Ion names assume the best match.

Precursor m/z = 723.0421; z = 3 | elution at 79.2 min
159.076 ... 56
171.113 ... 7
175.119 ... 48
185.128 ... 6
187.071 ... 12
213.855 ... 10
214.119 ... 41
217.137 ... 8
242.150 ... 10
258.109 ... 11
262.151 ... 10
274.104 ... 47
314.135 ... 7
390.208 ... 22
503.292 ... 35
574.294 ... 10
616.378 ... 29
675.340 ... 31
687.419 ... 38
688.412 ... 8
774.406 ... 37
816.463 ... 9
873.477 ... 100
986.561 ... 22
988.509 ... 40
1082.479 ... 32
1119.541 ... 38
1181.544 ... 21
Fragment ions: y1 at 175.12, y2 at 262.15, y3 at 390.21, y4 at 503.29, y5 at 616.38, y6 at 687.42, y7 at 816.46, y8 at 873.48, y9 at 986.56, b2 at 159.08, b3 at 274.10, b12 at 1082.48, b13 at 1181.54, int(LG) at 171.11, int(AI) at 185.13, int(AD) at 187.07, int(LQ) at 242.15, int(ADA) at 258.11, int(PSE) at 314.14
Candidate sequences:
- SADAGGGPRPSEVLGEAILQSR (0.99)
Mods: none
Calculated monoisotopic mass: 2166.1029 Da
Matched intensity: 70%
Order not shown by the fragments: S1-A2, A4-E12

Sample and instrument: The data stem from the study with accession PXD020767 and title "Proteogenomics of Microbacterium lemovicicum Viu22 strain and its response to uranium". The material is from Microbacterium sp. LEw-1055. Proteins separated by SDS-PAGE, bands sliced and digested with trypsin; peptides analysed by nanoLC-MS/MS on a Q Exactive HF with a 180-min gradient. The protease here was trypsin. The data come from Q Exactive HF.